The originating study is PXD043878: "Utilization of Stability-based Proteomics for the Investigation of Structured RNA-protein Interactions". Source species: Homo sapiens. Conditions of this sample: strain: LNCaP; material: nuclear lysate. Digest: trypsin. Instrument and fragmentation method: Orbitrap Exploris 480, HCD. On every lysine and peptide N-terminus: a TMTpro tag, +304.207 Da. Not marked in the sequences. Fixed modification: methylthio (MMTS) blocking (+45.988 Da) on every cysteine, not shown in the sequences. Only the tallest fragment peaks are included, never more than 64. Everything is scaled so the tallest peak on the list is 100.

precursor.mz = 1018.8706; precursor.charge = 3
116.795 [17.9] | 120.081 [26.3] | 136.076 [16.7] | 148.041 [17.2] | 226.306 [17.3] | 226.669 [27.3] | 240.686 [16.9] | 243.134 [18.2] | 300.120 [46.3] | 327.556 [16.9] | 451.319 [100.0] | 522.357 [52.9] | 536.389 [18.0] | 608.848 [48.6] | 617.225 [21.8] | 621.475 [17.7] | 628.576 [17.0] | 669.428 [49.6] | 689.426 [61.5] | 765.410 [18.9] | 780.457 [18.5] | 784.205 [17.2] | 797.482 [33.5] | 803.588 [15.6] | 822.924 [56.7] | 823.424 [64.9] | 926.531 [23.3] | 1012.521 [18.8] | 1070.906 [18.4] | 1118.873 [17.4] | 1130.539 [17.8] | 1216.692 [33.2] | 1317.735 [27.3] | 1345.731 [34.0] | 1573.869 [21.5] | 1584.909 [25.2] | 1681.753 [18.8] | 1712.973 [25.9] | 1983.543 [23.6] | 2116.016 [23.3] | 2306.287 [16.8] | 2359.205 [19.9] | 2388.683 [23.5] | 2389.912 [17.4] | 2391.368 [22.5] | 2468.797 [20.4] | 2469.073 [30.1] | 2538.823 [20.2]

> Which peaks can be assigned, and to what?
y1+ = 451.319; y2+ = 522.357; y3+ = 669.428; y4+ = 797.482; y5+ = 926.531; b3+ = 689.426; b8+ = 1216.692; b8++ = 608.848; b9+ = 1345.731; b11++ = 765.410; b12++ = 822.924; y4-NH3+ = 780.457; a9+ = 1317.735; LE internal = 243.134; PSD internal = 300.120; Imm-F = 120.081; b12++ 13C = 823.424

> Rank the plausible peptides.
RIDTPSLEEPSDLEELEQFAK
Conf.: almost certain, 99%
Alternatives: none close

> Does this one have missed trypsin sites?
After R1; 1 in total.

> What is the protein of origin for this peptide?
POU domain, class 2, transcription factor 1 (POU2F1, P14859), residues 273 to 293.

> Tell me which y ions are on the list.
y1, y2, y3, y4 and y5.

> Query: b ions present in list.
b3, b8, b9, b11 and b12.